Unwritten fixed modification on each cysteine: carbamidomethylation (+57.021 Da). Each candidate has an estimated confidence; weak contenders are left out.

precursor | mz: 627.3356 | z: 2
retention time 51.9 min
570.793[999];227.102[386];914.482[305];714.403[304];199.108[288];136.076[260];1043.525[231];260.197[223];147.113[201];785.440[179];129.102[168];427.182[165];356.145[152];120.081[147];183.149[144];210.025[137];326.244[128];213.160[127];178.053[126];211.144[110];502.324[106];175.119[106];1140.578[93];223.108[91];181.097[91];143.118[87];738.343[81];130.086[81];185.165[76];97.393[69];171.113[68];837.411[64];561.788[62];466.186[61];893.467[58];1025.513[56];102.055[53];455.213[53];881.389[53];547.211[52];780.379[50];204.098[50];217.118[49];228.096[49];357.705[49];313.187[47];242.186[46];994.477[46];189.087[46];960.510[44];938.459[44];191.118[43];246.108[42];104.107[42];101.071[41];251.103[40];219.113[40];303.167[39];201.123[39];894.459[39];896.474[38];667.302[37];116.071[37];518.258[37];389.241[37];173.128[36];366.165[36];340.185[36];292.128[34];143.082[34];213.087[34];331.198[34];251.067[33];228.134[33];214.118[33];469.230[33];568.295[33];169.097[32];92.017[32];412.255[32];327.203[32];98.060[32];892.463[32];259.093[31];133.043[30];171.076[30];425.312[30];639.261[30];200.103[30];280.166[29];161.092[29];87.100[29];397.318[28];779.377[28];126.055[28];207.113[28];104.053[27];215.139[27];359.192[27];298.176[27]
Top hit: IPEEAPDLELK
Certainty: 0.99
Modifications: none | Mass error: +1.2 ppm | Intensity explained: 48% | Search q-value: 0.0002 | From protein: BRO1 domain-containing protein (PLOB_00015488, A0ABN8R7S9) | Protein positions: 337-347 | Protein's organism: Porites lobata | Precursor neutral mass: 1252.657 Da
Peak assignments: 102.055 imm(E), 129.102 y1-H2O, 130.086 y1-NH3, 147.113 y1, 183.149 a2, 211.144 b2, 242.186 y2-H2O, 260.197 y2, 340.185 b3, 356.145 PEE internal, 357.705 y6²⁺, 389.241 y3, 427.182 PEEA internal, 455.213 PDLE internal, 469.230 b4, 502.324 y4, 561.788 y10-H2O²⁺, 568.295 PDLEL internal, 570.793 y10²⁺, 639.261 PEEAPD internal, 714.403 y6, 785.440 y7, 896.474 y8-H2O, 914.482 y8, 994.477 b9, 1025.513 y9-H2O, 1043.525 y9, 1140.578 y10

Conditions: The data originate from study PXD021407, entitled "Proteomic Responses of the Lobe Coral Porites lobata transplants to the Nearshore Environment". Biological source: Porites lobata. Recorded for this sample: material: coral fragment; extract: host S9 post-mitochondrial protein fraction, tryptic digest. The proteins underwent trypsin digestion. Mass spectrometer Q Exactive, fragmentation HCD.